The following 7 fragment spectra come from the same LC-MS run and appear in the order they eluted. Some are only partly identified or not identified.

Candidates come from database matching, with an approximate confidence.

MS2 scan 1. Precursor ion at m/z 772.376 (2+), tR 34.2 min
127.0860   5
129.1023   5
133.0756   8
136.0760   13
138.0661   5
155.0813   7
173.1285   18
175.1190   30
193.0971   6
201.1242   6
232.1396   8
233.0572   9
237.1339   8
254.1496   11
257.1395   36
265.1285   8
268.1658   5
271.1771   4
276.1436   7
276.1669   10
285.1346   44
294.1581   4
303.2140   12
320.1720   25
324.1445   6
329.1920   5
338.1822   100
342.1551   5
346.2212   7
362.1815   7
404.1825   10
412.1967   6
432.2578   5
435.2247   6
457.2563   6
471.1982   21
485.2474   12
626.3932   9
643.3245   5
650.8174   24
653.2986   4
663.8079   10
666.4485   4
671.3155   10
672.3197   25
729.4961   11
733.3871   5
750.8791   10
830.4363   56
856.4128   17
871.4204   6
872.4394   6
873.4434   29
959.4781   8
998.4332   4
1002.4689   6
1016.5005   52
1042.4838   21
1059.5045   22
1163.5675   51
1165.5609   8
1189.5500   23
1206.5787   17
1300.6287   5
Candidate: unassigned

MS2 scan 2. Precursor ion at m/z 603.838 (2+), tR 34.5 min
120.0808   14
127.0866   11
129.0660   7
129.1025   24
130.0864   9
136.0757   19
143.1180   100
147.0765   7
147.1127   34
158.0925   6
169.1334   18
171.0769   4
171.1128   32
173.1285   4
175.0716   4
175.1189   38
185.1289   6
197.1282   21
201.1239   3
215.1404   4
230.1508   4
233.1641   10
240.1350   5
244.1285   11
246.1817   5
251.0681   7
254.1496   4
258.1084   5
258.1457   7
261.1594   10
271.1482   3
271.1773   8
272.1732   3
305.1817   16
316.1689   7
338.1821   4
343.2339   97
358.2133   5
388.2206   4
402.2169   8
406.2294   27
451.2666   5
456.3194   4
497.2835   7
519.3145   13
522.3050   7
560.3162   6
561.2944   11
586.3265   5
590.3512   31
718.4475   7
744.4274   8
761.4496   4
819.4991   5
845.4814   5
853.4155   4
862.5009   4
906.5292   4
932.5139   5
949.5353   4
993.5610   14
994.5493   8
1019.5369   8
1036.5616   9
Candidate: GISSTK[+43.0058]AITGTK
Posterior probability: 90%
Molecular formula: C50H91N15O19 | Calculated mass: 1205.6616 Da | Backbone bonds with an ion: 9 of 11
Peak annotations: y1-H2O (129.1025); y1-NH3 (130.0864); a2 (143.1180); int. SS-CO (147.0765); y1 (147.1127); b2 (171.1128); int. IS-CO (173.1285); int. SS (175.0716); int. AI (185.1289); int. IT-H2O (197.1282); int. IS (201.1239); int. IT (215.1404); a3 (230.1508); b3-H2O (240.1350); b3 (258.1457); y3 (305.1817); y4-H2O (388.2206); y4 (406.2294); y5 (519.3145); y6 (590.3512); y7-NH3 (744.4274); y7 (761.4496); y8-NH3 (845.4814); y8 (862.5009); y9-NH3 (932.5139); y9 (949.5353); y10-NH3 (1019.5369); y10 (1036.5616)

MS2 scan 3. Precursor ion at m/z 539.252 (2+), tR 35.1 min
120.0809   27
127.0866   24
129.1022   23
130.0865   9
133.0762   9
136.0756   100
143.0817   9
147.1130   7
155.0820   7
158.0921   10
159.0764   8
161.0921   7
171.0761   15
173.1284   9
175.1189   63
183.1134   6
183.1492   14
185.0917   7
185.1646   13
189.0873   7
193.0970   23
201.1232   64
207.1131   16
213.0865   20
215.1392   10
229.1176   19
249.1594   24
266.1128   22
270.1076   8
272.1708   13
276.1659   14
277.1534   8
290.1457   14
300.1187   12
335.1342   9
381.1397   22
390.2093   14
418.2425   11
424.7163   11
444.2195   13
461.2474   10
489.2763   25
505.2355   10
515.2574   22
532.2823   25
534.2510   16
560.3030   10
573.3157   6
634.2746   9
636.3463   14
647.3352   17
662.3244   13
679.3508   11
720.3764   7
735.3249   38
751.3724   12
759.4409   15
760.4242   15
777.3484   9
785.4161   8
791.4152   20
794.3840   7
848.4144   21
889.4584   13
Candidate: unassigned

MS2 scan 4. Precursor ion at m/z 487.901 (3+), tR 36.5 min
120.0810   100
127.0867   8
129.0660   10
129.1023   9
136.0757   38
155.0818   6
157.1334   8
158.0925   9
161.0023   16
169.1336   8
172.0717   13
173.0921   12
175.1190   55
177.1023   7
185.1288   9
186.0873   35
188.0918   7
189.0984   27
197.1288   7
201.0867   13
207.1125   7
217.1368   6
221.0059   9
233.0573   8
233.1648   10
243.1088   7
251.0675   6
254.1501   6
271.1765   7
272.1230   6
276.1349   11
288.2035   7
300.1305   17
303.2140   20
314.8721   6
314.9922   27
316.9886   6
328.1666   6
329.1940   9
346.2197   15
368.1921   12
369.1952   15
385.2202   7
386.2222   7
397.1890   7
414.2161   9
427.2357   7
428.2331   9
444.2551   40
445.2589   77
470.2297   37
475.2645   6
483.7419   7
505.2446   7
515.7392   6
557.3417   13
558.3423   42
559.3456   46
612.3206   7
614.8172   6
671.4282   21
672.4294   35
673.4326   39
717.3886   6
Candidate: unassigned

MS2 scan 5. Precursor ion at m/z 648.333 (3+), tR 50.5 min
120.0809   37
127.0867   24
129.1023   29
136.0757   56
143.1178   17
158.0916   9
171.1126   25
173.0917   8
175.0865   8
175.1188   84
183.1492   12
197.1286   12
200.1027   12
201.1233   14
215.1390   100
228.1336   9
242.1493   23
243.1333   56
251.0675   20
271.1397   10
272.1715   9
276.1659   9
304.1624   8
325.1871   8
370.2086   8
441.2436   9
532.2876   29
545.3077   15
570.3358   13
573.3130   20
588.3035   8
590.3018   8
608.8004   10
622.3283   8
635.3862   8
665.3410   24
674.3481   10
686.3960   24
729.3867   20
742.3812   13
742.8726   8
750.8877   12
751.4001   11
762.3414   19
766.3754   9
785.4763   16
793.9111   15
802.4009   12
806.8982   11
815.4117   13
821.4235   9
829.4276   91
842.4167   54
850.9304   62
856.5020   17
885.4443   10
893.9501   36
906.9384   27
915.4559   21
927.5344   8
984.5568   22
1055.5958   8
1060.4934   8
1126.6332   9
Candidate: LEAEK[+43.0058]LREEQEQLER
Posterior probability: 80%
Not ruled out: something unlisted, 20%
Peak annotations: y1-NH3 (158.0916); y1 (175.1188); a2 (215.1390); int. QL (242.1493); b2 (243.1333); y2 (304.1624); y4 (545.3077); int. EK[+43.0058]LR (570.3358); y9^2 (608.8004); y10^2 (665.3410); y5 (674.3481); y11-NH3^2 (742.3812); y11^2 (750.8877); y6 (802.4009); y12-NH3^2 (806.8982); y12^2 (815.4117); y13-NH3^2 (842.4167); y13^2 (850.9304); y14-NH3^2 (906.9384); y14^2 (915.4559); y8 (1060.4934)

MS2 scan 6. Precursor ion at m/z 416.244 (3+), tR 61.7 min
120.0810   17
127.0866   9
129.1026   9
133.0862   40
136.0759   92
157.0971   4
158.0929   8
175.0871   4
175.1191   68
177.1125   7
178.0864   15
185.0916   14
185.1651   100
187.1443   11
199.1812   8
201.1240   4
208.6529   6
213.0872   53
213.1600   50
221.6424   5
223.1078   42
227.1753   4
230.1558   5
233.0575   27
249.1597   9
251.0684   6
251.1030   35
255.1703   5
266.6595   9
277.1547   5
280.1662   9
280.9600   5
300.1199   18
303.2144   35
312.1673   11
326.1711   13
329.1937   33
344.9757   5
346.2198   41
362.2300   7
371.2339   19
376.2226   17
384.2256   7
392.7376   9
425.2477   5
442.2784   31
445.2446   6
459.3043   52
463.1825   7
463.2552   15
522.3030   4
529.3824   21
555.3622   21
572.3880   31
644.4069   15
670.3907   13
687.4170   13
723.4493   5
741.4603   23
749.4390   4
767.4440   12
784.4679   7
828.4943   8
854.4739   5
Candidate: VIYSPDLLK[+43.0058]R
Posterior probability: 90%
Molecular formula: C57H95N15O16 | Calculated mass: 1245.7081 Da | Backbone bonds with an ion: 8 of 9
Peak annotations: Y immonium (136.0759); int. SP-CO (157.0971); y1-NH3 (158.0929); y1 (175.1191); int. SP (185.0916); a2 (185.1651); int. LL-CO (199.1812); int. PD (213.0872); b2 (213.1600); y3-NH3^2 (221.6424); int. YS-CO (223.1078); int. LL (227.1753); y3^2 (230.1558); int. IY-CO (249.1597); int. YS (251.1030); int. IY (277.1547); int. SPD (300.1199); int. PDL (326.1711); y2-NH3 (329.1937); y2 (346.2198); b3 (376.2226); y6-NH3^2 (384.2256); y6^2 (392.7376); y3-NH3 (442.2784); b4-H2O (445.2446); y3 (459.3043); int. YSPD (463.1825); b4 (463.2552); y4-NH3 (555.3622); y4 (572.3880); y5-NH3 (670.3907); y5 (687.4170); y6-NH3 (767.4440); y6 (784.4679); y7-NH3 (854.4739)

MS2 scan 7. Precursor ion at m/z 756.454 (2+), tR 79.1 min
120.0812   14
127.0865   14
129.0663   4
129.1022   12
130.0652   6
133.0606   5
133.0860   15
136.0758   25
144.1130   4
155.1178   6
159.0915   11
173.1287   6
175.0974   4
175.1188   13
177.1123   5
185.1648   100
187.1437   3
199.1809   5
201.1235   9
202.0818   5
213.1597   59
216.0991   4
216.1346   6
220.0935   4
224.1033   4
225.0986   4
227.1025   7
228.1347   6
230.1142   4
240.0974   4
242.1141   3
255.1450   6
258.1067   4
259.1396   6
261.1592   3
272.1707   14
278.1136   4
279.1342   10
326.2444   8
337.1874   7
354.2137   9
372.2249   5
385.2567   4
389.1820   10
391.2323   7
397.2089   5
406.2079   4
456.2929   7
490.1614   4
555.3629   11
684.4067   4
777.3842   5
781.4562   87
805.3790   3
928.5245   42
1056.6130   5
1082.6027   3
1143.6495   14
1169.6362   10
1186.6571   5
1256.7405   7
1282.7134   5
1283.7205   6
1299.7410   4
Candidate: LVLSK[+43.0058]FPEVALPR
Posterior probability: 90%
Molecular formula: C71H118N18O18 | Calculated mass: 1510.8871 Da | Backbone bonds with an ion: 10 of 12
Peak annotations: F immonium (120.0812); int. LS-CO (173.1287); y1 (175.1188); a2 (185.1648); int. LS (201.1235); b2 (213.1597); int. PE (227.1025); y2-NH3 (255.1450); int. SK[+43.0058] (259.1396); y2 (272.1707); b3 (326.2444); int. LSK[+43.0058]-H2O (354.2137); int. LSK[+43.0058] (372.2249); y3 (385.2567); y7^2 (391.2323); int. PEVA (397.2089); int. SK[+43.0058]F (406.2079); y4 (456.2929); y5 (555.3629); y6 (684.4067); y7 (781.4562); y8 (928.5245); b9 (1056.6130); y9-NH3 (1082.6027); y10-NH3 (1169.6362); y10 (1186.6571); y11-NH3 (1282.7134); y11-NH3 isotope (1283.7205); y11 (1299.7410)

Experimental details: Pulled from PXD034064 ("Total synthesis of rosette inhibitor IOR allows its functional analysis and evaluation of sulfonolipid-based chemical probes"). The study examines the function and protein binding partners of the bacterial sulfonolipid IOR-1A, an inhibitor of rosette formation in the choanoflagellate Salpingoeca rosetta. Synthetic photoaffinity IOR probes were applied to live cells or lysates of S. rosetta and of the bacteria Algoriphagus machipongonensis and Echinicola pacifica. After UV crosslinking, probe-bound proteins were enriched and identified by chemical proteomics. The protease here was trypsin.